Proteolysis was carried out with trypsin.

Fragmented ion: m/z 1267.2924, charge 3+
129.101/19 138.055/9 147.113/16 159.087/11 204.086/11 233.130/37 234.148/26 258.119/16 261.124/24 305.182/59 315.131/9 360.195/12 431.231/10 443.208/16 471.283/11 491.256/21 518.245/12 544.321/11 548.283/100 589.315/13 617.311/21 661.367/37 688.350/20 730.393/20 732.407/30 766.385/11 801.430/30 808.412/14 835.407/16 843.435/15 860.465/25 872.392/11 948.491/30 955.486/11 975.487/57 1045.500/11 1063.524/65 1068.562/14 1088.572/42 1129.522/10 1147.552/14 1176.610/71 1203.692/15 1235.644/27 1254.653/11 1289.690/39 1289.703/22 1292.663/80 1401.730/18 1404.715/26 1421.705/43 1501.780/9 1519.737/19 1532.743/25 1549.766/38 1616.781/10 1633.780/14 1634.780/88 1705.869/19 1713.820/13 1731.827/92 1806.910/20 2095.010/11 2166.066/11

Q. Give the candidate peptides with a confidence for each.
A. IPIGYWAFDLLDDDPYVTGVQEGFLDQAIGWASK
Confidence in the match: 0.99
Also possible: -

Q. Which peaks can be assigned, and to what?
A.
y1	147.113
y2	234.148
y3	305.182
y4	491.256
y5	548.283
y6	661.367
y7	732.407
y8	860.465
y9	975.487
y10	1088.572
y11	1235.644
y12	1292.663
y13	1421.705
y14	1549.766
y16	1705.869
y17	1806.910
y20	2166.066
b5	544.321
b6	730.393
b7	801.430
b8	948.491
b9	1063.524
b10	1176.610
b11	1289.690
b12	1404.715
b13	1519.737
b14	1634.780
b15	1731.827
b18	2095.010
y1-H2O	129.101
y8-NH3	843.435
y14-NH3	1532.743
y14-H2O++	766.385
b14-H2O	1616.781
b15-H2O	1713.820
int. PY-CO	233.130
int. PY	261.124
int. QEG	315.131
int. PIGY	431.231
Another precursor seems to contribute: WIM[Oxidation]AVAESQVFSVLFYSSPNLK (2+, m/z 1266.65): b4 518.245, b5 617.311, b6 688.350, y8 955.486